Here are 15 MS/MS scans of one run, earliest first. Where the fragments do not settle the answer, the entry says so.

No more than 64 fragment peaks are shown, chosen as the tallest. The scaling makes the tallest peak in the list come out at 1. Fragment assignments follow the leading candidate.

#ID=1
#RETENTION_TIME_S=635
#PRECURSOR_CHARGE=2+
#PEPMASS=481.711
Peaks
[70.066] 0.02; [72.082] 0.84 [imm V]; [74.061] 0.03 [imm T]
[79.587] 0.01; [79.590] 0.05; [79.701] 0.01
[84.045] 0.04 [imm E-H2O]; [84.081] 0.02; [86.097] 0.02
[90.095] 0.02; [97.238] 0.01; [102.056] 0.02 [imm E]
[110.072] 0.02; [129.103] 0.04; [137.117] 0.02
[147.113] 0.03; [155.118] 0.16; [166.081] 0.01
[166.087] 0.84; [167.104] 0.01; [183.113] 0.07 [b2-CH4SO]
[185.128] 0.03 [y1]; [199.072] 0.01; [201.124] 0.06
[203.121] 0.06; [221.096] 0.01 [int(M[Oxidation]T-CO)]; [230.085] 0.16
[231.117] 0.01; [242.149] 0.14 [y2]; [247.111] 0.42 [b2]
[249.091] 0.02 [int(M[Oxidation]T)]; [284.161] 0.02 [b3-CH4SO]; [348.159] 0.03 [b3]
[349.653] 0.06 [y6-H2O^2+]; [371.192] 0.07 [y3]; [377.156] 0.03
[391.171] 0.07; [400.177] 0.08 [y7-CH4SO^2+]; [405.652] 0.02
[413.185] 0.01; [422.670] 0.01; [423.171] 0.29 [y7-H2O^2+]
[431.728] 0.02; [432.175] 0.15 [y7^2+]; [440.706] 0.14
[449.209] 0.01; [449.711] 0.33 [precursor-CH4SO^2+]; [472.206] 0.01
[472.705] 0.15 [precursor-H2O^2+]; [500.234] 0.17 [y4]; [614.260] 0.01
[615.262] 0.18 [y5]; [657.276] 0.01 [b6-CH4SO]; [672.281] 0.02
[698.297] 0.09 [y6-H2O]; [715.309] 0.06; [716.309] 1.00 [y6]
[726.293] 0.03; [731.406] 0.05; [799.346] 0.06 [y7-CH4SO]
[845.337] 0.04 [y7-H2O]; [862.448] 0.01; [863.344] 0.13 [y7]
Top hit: VM[Oxidation]TDEEGR[Label:13C(6)15N(4)]
Confidence: 99%
Runners-up: -
PTMs: oxidation on M2 and a heavy SILAC label on R8
Formula: C30[13C]6H61N7[15N]4O17S
Bond coverage: 7 of 7
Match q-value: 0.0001

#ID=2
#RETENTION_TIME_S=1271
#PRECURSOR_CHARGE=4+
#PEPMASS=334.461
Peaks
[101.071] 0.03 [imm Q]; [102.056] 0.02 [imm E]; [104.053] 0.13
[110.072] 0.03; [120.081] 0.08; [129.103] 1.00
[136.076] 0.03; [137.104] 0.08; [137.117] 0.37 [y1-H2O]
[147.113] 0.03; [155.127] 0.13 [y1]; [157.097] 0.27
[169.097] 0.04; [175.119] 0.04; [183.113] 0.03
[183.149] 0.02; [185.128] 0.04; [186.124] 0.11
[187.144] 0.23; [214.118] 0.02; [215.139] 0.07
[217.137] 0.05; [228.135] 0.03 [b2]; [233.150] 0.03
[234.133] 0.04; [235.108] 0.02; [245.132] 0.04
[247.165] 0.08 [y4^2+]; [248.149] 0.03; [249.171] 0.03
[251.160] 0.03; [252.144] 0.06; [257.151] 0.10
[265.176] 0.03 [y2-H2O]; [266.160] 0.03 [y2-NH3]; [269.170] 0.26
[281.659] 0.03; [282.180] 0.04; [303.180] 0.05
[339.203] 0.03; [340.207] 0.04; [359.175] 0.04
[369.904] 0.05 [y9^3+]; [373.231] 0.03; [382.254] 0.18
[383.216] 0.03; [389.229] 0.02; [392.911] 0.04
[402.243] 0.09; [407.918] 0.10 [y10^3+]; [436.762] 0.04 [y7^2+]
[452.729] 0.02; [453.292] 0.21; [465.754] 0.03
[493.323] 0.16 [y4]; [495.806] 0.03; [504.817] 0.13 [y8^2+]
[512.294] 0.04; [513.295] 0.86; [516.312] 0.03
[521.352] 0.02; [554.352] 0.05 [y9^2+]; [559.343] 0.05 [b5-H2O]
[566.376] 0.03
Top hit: INVK[Label:13C(6)15N(2)]NEK[Label:13C(6)15N(2)]PLQK[Label:13C(6)15N(2)]
Confidence: 80%
Runners-up: something unlisted - 20%

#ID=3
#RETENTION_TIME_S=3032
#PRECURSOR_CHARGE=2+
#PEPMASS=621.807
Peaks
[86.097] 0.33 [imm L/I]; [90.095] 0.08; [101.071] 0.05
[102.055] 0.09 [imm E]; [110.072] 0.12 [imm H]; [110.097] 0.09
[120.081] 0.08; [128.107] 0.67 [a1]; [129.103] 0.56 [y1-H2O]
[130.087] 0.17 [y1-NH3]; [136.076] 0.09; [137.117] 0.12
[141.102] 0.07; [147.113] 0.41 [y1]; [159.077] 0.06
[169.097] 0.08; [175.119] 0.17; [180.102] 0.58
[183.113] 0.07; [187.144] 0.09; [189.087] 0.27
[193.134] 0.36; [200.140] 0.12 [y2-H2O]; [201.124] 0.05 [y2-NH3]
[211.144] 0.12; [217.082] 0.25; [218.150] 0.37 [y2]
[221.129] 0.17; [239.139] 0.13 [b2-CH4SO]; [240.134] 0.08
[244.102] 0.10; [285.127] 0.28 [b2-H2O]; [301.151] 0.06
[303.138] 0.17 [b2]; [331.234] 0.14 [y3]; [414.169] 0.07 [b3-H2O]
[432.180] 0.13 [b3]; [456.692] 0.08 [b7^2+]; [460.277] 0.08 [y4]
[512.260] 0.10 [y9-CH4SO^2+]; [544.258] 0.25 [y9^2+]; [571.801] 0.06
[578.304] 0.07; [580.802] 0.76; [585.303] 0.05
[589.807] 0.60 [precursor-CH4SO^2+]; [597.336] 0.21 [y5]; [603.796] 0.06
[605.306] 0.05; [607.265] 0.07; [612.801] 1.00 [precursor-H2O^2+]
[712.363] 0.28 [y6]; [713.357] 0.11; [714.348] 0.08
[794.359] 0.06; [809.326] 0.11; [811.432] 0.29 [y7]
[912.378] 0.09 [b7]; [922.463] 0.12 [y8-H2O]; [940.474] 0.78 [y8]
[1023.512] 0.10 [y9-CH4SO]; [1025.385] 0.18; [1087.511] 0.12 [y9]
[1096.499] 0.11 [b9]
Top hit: [Acetyl]-LM[Oxidation]EVDHEIAK
Confidence: 75%
Runners-up: something unlisted - 25%

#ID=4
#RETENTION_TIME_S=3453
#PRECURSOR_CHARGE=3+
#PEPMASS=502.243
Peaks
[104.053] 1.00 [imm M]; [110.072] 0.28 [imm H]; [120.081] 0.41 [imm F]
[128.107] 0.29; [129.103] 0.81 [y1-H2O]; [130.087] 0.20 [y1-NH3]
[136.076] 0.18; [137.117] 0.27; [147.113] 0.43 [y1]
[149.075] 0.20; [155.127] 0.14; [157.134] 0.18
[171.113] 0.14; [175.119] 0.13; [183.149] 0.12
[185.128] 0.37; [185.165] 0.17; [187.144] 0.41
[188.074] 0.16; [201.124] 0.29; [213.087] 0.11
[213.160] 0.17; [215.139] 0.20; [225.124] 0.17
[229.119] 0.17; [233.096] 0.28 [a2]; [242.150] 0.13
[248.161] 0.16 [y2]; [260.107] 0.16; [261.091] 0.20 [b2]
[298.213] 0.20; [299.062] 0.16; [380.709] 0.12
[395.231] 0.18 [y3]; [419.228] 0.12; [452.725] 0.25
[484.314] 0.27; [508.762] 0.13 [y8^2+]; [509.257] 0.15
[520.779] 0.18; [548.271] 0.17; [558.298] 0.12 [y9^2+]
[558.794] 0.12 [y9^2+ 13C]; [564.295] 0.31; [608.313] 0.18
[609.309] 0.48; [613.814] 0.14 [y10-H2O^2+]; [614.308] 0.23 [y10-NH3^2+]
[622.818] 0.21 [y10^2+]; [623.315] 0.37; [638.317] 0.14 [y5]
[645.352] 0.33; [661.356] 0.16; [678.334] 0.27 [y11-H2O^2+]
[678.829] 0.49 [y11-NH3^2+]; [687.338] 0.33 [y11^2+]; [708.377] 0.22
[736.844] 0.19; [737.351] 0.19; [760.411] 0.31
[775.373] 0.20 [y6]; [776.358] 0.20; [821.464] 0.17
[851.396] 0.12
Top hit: MQ[Deamidated]EVLQHQDFTK
Confidence: 90%
Runners-up: MQEVLQ[Deamidated]HQDFTK - 5%
Too few site-determining ions to place the modification firmly.
PTMs: deamidation on Q2
Formula: C65H101N17O22S
Bond coverage: 9 of 11

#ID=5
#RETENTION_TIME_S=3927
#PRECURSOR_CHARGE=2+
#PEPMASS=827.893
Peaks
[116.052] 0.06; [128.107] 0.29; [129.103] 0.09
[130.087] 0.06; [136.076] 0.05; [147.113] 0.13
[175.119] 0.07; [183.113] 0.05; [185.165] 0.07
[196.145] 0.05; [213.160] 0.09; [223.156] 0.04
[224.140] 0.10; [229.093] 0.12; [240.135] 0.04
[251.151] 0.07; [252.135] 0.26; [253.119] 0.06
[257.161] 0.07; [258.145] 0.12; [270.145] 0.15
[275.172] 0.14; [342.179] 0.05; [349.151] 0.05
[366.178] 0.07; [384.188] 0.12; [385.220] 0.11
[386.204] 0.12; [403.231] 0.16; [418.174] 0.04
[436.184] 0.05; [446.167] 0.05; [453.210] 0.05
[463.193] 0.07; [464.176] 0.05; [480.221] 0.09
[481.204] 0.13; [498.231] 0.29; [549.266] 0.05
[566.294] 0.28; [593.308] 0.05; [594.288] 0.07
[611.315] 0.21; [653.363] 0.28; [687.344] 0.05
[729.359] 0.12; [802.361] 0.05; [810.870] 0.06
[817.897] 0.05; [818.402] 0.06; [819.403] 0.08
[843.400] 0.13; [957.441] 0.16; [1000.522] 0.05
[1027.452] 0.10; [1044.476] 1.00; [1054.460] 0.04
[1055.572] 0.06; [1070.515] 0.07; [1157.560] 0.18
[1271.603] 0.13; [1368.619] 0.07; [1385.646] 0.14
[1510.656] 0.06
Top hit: unassigned

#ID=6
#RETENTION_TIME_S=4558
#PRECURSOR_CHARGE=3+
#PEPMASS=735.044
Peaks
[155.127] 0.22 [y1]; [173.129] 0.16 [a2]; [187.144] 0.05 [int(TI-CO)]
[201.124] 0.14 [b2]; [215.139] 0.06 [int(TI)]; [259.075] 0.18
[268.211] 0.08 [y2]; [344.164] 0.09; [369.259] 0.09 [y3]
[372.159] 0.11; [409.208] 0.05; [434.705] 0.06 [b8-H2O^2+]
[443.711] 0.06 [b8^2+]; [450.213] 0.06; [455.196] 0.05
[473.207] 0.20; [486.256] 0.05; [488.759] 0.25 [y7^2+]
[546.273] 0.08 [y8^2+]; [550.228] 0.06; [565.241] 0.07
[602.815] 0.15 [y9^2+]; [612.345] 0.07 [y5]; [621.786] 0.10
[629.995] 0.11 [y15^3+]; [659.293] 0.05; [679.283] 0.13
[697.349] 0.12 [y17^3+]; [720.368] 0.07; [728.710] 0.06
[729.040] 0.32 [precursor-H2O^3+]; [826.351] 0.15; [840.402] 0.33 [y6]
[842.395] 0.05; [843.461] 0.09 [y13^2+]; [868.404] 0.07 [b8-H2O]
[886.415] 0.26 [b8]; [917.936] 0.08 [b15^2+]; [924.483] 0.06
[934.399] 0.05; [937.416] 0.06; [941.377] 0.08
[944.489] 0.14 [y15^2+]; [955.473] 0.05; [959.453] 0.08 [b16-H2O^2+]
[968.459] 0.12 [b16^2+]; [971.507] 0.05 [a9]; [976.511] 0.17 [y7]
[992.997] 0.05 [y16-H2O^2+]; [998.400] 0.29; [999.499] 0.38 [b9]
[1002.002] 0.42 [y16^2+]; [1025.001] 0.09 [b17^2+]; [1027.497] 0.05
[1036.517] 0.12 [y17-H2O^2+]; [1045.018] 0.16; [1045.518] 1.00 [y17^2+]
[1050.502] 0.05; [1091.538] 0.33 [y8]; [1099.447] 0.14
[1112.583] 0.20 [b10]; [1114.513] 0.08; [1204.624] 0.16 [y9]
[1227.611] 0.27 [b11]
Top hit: ISDSDR[Label:13C(6)15N(4)]TTILDK[Label:13C(6)15N(2)]C[Nethylmaleimide]NETIK[Label:13C(6)15N(2)]
Confidence: 99%
Runners-up: -
PTMs: a heavy SILAC label on R6, a heavy SILAC label on K12, N-ethylmaleimide on C13 and a heavy SILAC label on K18
Formula: C72[13C]18H153N17[15N]8O35S
Bond coverage: 13 of 17
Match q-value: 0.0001

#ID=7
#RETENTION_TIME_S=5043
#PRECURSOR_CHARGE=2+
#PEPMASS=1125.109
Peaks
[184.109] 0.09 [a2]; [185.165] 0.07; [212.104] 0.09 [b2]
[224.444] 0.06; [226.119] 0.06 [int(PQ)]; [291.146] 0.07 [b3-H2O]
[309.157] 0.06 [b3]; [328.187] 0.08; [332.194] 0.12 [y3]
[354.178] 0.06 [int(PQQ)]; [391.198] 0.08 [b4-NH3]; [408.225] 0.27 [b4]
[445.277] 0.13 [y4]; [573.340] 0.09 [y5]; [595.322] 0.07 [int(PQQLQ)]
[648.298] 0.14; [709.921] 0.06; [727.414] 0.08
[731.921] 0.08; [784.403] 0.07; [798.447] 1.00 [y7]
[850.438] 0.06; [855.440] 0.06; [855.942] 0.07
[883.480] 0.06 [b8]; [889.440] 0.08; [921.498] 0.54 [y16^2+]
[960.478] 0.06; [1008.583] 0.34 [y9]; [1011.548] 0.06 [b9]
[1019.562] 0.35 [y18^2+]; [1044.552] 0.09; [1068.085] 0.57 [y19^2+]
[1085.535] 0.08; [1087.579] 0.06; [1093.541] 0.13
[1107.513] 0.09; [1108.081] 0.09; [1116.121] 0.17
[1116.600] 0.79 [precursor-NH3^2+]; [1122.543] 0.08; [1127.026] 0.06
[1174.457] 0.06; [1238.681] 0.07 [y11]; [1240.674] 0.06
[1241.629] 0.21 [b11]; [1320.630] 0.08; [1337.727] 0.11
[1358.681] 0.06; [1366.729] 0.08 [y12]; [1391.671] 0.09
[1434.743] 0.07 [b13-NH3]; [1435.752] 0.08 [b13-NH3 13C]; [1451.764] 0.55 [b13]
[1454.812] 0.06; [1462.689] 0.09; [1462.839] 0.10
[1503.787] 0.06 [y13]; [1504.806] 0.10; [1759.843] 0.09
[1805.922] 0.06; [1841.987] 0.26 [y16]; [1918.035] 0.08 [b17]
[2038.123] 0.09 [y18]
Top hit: NPPVPQLHQTQ[Deamidated]PIPQQLQGK
Confidence: 95%
Runners-up: -
PTMs: deamidation on Q11
Formula: C100H161N29O30
Bond coverage: 12 of 19
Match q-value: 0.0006

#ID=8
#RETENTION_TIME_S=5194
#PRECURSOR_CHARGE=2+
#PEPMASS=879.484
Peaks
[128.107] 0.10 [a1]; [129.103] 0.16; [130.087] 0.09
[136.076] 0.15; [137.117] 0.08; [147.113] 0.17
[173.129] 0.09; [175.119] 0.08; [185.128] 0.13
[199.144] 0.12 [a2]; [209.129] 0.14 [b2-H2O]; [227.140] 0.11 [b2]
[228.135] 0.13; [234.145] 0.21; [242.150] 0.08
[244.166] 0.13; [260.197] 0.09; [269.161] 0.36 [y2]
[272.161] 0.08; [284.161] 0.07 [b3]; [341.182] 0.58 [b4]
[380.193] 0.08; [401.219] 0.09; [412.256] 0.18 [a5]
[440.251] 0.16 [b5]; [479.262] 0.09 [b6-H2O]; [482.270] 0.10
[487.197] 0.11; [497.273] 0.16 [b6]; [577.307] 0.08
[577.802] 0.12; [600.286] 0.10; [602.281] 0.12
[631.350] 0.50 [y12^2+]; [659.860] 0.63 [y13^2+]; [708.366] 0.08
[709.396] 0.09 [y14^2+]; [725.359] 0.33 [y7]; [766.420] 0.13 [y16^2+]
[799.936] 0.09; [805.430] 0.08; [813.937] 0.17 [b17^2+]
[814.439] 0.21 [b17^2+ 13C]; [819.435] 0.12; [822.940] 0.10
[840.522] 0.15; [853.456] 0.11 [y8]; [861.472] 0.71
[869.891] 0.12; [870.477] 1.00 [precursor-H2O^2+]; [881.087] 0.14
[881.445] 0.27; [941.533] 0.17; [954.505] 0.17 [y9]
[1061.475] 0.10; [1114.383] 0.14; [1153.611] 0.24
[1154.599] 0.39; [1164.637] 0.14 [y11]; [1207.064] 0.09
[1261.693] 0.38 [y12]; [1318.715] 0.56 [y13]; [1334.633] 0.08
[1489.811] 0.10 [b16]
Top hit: [Acetyl]-LAGGVGPPLTKPNSSAHL
Confidence: 50%
Runners-up: something unlisted - 50%

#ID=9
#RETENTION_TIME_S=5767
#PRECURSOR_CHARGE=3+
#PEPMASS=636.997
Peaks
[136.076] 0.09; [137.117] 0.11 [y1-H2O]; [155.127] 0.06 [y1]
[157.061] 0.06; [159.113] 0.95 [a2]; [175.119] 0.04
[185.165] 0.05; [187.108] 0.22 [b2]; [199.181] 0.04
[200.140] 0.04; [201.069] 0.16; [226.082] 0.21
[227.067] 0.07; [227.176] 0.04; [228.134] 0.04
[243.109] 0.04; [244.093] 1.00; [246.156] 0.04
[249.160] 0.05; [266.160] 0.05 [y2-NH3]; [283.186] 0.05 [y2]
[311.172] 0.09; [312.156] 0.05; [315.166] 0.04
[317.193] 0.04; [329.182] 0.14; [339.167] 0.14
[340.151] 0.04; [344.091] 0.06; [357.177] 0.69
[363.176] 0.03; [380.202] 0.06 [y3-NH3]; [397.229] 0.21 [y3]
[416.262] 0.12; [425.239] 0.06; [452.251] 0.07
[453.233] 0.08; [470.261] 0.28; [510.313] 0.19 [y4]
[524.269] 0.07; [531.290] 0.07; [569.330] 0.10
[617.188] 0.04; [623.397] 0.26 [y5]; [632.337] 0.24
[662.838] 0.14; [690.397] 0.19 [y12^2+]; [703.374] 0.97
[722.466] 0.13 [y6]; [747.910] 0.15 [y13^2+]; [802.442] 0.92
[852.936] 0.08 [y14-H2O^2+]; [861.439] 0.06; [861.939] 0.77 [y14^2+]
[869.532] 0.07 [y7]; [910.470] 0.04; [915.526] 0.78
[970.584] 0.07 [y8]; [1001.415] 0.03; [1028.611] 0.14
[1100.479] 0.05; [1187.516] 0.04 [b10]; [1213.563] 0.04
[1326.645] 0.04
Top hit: SVC[Nethylmaleimide]DGTDK[Label:13C(6)15N(2)]TFVLINQK[Label:13C(6)15N(2)]
Confidence: 99%
Runners-up: -
PTMs: N-ethylmaleimide on C3, a heavy SILAC label on K8 and a heavy SILAC label on K16
Formula: C70[13C]12H133N17[15N]4O28S
Bond coverage: 11 of 15
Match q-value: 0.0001

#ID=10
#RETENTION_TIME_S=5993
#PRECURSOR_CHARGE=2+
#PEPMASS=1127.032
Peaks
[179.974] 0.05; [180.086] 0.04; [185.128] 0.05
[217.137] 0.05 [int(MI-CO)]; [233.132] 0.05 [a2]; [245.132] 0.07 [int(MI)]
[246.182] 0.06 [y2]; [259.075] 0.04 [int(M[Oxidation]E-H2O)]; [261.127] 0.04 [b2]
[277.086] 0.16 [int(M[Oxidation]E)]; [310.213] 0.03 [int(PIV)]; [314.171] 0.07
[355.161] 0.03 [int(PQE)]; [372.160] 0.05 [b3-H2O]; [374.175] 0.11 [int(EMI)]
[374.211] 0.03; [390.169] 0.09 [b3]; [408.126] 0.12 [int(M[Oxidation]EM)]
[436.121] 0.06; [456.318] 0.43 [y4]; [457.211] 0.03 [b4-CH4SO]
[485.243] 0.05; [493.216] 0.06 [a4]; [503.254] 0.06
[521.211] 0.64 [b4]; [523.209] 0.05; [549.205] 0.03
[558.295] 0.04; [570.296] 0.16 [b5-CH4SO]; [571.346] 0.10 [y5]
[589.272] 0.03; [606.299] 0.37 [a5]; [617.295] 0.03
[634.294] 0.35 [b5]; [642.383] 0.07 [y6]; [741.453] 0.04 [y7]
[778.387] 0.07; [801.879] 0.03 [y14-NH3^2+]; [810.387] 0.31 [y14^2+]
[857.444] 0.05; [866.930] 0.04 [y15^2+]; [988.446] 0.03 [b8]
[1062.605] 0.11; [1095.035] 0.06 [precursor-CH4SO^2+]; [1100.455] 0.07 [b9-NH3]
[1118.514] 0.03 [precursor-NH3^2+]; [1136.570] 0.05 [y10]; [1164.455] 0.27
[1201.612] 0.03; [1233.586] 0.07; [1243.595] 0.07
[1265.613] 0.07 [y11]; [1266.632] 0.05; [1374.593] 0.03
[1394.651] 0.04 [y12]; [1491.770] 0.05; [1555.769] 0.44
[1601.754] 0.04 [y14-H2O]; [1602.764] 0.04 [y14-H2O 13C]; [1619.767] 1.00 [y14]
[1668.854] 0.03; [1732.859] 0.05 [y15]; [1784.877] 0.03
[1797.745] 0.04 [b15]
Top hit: LM[Oxidation]EMIPQEEM[Dioxidation]TMVADPIVK
Confidence: 35%
Runners-up: LMEM[Oxidation]IPQEEMTM[Dioxidation]VADPIVK - 30%; LMEM[Oxidation]IPQEEM[Dioxidation]TMVADPIVK - 20%
Too few site-determining ions to place the modification firmly.

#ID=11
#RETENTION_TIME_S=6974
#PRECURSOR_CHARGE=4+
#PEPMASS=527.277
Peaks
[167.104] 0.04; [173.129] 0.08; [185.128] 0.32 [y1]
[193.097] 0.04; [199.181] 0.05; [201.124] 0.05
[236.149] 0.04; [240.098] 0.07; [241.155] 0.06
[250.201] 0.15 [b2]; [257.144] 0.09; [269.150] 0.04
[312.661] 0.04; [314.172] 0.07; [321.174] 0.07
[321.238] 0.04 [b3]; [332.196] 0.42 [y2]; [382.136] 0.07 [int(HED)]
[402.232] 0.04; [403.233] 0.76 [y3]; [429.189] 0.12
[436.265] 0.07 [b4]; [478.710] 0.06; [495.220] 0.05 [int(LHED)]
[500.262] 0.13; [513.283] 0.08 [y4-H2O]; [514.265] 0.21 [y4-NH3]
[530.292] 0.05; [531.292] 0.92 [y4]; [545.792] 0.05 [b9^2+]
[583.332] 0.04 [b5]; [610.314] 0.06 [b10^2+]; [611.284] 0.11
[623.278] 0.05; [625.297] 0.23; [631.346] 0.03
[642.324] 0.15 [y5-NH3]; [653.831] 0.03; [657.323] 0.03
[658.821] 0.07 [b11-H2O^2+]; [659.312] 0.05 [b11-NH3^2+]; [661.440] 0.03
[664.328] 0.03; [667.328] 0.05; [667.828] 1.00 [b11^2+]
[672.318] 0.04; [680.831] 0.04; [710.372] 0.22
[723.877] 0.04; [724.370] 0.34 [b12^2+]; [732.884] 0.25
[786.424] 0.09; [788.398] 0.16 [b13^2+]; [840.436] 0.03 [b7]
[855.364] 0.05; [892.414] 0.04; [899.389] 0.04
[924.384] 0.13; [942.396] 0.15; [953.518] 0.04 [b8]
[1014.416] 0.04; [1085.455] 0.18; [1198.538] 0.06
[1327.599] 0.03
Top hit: IK[Label:13C(6)15N(2)]ADFEQLHEDLQQAFR[Label:13C(6)15N(4)]
Confidence: 99%
Runners-up: -
PTMs: a heavy SILAC label on K2 and a heavy SILAC label on R17
Formula: C81[13C]12H142N20[15N]6O29
Bond coverage: 14 of 16
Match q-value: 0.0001

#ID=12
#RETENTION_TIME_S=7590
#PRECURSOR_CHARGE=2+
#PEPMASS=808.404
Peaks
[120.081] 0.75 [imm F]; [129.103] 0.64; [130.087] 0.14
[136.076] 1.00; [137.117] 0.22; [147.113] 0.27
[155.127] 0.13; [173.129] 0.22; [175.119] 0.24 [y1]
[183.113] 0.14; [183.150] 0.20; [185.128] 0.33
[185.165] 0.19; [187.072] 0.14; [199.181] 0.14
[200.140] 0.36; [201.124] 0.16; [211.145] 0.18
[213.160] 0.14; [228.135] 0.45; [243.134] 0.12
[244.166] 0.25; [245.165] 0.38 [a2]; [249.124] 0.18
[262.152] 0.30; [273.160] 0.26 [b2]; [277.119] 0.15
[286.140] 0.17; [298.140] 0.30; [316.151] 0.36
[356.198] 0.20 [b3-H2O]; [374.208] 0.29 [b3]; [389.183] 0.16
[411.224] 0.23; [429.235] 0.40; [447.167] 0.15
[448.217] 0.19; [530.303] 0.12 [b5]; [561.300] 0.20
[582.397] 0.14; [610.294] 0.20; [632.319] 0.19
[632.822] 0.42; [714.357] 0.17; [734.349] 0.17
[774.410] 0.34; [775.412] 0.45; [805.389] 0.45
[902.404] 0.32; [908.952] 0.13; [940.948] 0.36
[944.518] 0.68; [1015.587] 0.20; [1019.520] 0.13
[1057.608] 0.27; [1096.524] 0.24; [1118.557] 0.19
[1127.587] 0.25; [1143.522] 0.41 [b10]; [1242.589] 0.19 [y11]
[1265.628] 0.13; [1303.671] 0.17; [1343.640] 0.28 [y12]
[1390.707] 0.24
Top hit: [Delta:H(2)C(2)]-VFTVGC[Nethylmaleimide]AEQGQLGR
Confidence: 35%
Runners-up: something unlisted - 65%

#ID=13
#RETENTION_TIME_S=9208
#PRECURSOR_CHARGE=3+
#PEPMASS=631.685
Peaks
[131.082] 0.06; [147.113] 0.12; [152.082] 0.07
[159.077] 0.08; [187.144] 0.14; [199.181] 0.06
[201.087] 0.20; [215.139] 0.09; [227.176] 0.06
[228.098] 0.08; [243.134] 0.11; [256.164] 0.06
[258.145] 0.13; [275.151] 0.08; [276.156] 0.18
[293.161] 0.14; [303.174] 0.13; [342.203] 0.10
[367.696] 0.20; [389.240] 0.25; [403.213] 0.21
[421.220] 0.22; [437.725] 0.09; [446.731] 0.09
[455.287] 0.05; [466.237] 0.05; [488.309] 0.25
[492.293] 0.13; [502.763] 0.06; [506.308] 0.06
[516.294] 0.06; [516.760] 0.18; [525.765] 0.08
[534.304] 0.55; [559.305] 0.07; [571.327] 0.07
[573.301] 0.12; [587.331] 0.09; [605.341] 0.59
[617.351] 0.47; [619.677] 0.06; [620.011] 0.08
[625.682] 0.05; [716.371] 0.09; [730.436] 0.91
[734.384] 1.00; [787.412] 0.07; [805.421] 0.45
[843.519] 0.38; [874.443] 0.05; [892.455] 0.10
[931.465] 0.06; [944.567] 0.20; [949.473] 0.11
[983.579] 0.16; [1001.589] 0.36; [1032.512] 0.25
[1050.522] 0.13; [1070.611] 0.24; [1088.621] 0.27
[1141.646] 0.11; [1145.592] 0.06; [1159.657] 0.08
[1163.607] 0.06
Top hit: not identified

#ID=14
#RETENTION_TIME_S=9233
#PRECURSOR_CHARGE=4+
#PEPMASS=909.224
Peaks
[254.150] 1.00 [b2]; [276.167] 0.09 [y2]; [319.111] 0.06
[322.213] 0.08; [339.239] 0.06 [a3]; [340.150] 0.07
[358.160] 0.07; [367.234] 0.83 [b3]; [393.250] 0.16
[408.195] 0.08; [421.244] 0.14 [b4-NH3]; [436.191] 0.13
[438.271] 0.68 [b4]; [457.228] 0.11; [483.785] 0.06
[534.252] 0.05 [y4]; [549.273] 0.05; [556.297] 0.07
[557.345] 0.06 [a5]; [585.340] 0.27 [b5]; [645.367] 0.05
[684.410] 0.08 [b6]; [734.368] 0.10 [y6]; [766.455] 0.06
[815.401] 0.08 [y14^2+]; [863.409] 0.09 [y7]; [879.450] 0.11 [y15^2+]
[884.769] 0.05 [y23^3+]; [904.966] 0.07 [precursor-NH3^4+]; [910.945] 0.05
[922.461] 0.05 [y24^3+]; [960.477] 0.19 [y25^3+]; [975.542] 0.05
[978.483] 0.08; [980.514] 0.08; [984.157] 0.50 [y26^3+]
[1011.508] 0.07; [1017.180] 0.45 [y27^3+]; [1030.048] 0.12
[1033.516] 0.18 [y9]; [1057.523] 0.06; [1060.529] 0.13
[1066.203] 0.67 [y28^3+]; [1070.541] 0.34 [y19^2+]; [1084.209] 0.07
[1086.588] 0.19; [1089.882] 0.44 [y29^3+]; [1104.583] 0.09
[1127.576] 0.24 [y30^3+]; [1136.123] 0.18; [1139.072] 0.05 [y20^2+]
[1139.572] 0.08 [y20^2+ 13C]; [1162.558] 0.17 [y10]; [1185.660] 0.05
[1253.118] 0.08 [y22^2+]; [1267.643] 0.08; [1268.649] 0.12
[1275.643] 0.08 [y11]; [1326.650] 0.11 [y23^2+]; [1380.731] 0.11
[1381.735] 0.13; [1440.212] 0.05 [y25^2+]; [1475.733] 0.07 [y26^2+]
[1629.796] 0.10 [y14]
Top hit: [Delta:H(2)C(2)]-LNLAFVANLFNNHPGLDKPEQIEGLESIEETR
Confidence: 90%
Runners-up: -
PTMs: an acetaldehyde adduct on the N-terminus
Bond coverage: 20 of 31
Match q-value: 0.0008

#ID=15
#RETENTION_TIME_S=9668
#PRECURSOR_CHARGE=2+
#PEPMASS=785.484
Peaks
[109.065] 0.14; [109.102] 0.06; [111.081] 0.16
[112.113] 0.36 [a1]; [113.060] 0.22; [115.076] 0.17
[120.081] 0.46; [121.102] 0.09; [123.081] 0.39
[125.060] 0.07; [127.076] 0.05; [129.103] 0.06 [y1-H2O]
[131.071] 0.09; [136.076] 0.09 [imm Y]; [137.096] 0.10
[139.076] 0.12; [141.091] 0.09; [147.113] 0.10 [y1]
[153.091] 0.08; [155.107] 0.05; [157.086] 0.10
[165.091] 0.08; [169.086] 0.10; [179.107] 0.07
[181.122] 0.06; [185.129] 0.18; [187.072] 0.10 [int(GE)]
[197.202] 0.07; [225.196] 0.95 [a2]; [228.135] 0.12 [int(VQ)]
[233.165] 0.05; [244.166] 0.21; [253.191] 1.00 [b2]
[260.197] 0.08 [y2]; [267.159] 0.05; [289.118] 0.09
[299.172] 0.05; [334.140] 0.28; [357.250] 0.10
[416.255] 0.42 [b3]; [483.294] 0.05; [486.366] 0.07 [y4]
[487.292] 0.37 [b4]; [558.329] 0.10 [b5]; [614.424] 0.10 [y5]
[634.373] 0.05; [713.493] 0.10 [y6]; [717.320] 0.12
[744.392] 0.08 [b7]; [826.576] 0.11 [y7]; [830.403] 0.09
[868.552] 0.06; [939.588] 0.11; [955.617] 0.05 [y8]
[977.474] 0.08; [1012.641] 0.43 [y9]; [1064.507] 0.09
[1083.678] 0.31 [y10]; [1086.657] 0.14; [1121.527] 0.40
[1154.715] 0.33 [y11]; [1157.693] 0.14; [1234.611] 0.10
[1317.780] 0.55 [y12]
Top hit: [Delta:H(2)C(2)]-ILYAAGELVQLLIK
Confidence: 90%
Runners-up: -
PTMs: an acetaldehyde adduct on the N-terminus
Bond coverage: 11 of 13
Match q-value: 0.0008

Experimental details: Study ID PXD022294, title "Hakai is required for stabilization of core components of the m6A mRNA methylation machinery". Sampled organism(s): Drosophila melanogaster. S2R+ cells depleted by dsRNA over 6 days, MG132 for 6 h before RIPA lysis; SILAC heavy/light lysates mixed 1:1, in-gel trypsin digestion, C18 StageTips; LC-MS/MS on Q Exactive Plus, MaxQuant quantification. Recorded for this sample: strain: S2R+; material: cells; silac mix: Hakai knockdown (heavy) vs lacZ control knockdown (light), forward. Cleaved with trypsin. MS2 spectra: HCD, acquired on Q Exactive Plus.